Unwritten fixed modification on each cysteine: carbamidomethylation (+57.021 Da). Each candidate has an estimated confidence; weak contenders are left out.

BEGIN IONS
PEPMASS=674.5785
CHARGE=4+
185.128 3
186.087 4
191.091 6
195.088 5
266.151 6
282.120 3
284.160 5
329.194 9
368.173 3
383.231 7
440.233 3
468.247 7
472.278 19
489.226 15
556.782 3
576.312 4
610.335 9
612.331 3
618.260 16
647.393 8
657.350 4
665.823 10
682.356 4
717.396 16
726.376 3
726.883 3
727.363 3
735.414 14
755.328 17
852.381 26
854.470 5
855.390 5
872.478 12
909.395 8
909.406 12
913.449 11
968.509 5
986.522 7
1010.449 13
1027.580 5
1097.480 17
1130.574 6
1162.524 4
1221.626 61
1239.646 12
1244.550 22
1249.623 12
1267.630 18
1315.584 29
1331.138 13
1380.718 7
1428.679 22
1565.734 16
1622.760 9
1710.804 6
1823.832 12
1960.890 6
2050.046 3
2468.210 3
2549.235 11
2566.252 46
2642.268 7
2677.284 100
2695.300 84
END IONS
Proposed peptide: EPGRPVVHNSGHLAFSTGPHECPGR (prob. 0.99)
Chemical formula: C115H175N39O35S | Precursor error: +0.6 ppm | Matched intensity: 60% | Protein: Cholestanetriol 26-monooxygenase (vdh1, A0ABY3YRP2) | Location: 351-375 | Taxon: Streptomyces rimosus
Annotated peaks: prec at 2695.300; y24 at 2566.252; y12 at 1315.584; y7 at 852.381; y13 at 1428.679; y11 at 1244.550; b12 at 1267.630; y6 at 755.328; y10 at 1097.480; y5 at 618.260; y14 at 1565.734; y4 at 489.226; b7 at 735.414; y9 at 1010.449; a12 at 1239.646; b12-H2O at 1249.623; y17 at 1823.832; b8 at 872.478; y24-NH3 at 2549.235; y3 at 329.194; y15 at 1622.760; y8 at 909.395; b9 at 986.522; b13 at 1380.718; y18 at 1960.890; b11 at 1130.574; y16(2+) at 855.390; b9-H2O at 968.509; int(GH) at 195.088; b8-H2O at 854.470; b13-NH3(2+) at 682.356; b11-H2O(2+) at 556.782; b14(2+) isotope at 726.883; int(SGH) at 282.120; int(LA) at 185.128; b4 at 440.233; b14(2+) at 726.376

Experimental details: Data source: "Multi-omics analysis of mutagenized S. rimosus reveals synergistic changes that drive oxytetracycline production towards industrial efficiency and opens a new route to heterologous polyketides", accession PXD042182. Organism: Streptomyces rimosus subsp. rimosus. Experimental condition: material: cells. Proteins were proteolysed with trypsin. Source instrument: Q Exactive HF. Charge deconvolution was applied to those fragments whose charge was readable.